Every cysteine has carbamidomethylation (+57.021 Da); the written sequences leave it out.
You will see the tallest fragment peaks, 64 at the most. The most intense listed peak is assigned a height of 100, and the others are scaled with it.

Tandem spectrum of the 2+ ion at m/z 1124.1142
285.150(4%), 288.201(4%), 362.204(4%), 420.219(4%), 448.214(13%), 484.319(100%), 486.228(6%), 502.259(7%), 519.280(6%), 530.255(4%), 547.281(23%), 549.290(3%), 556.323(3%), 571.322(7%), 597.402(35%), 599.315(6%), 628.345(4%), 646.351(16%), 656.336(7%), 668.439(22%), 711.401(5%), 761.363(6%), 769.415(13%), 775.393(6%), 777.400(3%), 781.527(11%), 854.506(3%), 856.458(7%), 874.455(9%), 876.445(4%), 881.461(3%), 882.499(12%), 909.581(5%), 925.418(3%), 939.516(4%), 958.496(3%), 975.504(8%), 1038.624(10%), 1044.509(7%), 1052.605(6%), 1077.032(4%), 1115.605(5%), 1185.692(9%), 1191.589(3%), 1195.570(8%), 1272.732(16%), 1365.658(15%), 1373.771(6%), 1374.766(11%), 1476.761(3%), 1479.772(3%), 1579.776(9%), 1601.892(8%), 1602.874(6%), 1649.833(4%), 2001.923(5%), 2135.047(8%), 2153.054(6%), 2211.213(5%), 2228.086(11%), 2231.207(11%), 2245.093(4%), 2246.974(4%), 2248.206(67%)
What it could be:
1. VGQYVVDLTSFEQLALPVLR (99%)
Theoretical neutral mass: 2246.2311 Da
Cleavages seen: 15 of 19
Source protein: Cancer-related nucleoside-triphosphatase (NTPCR, Q9BSD7)
Taxon: Homo sapiens
Residues whose order the peaks leave open: V1-Q3, P17-V18, L19-R20
Fragment ions:
y2: 288.201
y4: 484.319
y5: 597.402
y6: 668.439
y7: 781.527
y8: 909.581
y9: 1038.624
y10: 1185.692
y11: 1272.732
y12: 1373.771
y14: 1601.892
b3: 285.150
b4: 448.214
b5: 547.281
b6: 646.351
b7: 761.363
b8: 874.455
b9: 975.504
b14: 1579.776
b5-NH3: 530.255
b6-H2O: 628.345
b8-H2O: 856.458
b9-NH3: 958.496
b10-H2O: 1044.509
b11-H2O: 1191.589
a4: 420.219
parent-NH3++: 1115.605
internal-YVV: 362.204

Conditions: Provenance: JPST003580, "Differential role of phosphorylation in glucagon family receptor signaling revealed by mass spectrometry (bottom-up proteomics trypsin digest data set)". Organism of origin: Homo sapiens. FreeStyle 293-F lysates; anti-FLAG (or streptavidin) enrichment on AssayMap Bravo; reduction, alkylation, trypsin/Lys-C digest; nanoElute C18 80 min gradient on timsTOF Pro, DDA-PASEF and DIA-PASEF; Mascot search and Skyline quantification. Experimental condition: strain: FreeStyle 293-F; material: cells; treatment: vehicle (DMSO); time: 10 min. Proteolysis was carried out with trypsin.